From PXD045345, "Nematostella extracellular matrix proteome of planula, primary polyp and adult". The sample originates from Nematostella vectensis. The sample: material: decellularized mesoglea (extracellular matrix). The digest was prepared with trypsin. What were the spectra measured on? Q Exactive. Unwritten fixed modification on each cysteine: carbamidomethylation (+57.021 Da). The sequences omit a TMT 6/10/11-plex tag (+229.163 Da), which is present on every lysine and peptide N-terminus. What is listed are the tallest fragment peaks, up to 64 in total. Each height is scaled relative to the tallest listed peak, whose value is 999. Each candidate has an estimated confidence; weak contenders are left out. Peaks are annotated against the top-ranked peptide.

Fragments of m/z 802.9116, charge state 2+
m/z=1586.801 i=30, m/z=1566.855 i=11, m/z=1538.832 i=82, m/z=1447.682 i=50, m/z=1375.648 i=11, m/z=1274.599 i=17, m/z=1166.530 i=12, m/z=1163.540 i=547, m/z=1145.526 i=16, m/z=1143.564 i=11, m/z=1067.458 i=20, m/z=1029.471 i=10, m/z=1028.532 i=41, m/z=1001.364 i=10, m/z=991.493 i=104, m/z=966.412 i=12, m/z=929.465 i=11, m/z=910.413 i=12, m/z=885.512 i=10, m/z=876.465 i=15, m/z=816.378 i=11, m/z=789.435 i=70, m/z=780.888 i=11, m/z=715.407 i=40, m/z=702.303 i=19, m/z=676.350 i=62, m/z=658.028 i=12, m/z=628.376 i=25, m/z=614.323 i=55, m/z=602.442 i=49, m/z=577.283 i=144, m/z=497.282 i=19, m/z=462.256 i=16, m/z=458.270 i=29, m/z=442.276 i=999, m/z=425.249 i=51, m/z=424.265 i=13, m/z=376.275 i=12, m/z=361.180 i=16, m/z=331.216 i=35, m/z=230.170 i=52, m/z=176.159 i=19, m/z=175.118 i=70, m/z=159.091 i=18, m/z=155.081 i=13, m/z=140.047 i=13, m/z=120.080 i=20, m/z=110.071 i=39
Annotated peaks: 175.118 y1 +R, 442.276 y4 +PGL, 614.323 y6 +GD, 816.378 y8 +SD, 929.465 y9 +I, 1028.532 y10 +V, 1143.564 y11 +D, 1274.599 y12 +M, 331.216 b1 +T, 462.256 b2 +M, 577.283 b3 +D, 676.350 b4 +V, 789.435 b5 +I, 876.465 b6 +S, 991.493 b7 +D, 1163.540 b9 +GD, 424.265 y4-H2O, 425.249 y4-NH3, 1145.526 b9-H2O, 155.081 PG internal, 230.170 cleaved tag
Best candidate: TMDVISDGDPGLR, probability 99%
Formula: C64[13C]4H114N17[15N]O24S
Error: +0.5 ppm
Intensity explained: 79%
Bond coverage: 9 of 12
Source protein: Protein FAM114A2 (NEMVEDRAFT_v1g79947, A7RFE5)
Taxon: Nematostella vectensis